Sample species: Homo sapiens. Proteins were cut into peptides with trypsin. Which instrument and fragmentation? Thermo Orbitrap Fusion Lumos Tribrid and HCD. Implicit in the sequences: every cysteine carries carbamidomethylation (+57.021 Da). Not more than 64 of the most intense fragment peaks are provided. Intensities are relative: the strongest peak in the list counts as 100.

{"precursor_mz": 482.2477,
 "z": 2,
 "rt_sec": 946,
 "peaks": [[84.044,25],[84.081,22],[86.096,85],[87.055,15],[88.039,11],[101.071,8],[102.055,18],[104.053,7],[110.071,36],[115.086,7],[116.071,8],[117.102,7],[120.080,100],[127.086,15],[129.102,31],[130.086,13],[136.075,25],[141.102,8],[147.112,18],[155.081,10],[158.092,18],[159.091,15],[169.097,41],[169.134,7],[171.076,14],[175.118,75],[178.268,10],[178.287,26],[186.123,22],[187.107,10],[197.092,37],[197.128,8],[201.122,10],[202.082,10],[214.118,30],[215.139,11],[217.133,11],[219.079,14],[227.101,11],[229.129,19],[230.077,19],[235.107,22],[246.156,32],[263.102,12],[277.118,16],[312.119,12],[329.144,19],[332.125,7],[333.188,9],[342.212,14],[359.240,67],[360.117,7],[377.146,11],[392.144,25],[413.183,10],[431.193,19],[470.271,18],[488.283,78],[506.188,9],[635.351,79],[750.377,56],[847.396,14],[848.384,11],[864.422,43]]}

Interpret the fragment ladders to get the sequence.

For precursor m/z 482.2477 and charge 2+: neutral mass 962.481 Da.

Reading the y ions from the C-terminus, with water plus a proton (19.018) as the start:
y1 175.118: +156.100 = R
y2 246.156: +71.038 = A
y3 359.240: +113.084 = L/I
y4 488.283: +129.043 = E
y5 635.351: +147.068 = F
y6 750.377: +115.026 = D
y7 864.422: +114.045 = N
Beyond the last y ion, up to the whole peptide (MH+): 99.07 = V

b ladder, read from the N-terminal end, beginning with a proton (1.007):
b2 214.118: +213.111 = a gap that may be G + R, or N + V (this step gives no order)
b3 329.144: +115.026 = D

Spectrum assigned to VNDFELAR (calc. 962.482 Da). The mass differences alone cannot distinguish L from I.

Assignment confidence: near certain, 99%
Fragment matches:
175.118 y1+
246.156 y2+
359.240 y3+
488.283 y4+
635.351 y5+
750.377 y6+
864.422 y7+
214.118 b2+
329.144 b3+
158.092 y1-NH3+
229.129 y2-NH3+
342.212 y3-NH3+
470.271 y4-H2O+
847.396 y7-NH3+
197.092 b2-NH3+
312.119 b3-NH3+
186.123 a2+
202.082 int ND-CO
230.077 int ND
235.107 int DF-CO
263.102 int DF
277.118 int FE
377.146 int NDF
392.144 int DFE
506.188 int NDFE
84.044 E-H2O immonium
86.096 L/I immonium
87.055 N immonium
88.039 D immonium
102.055 E immonium
120.080 F immonium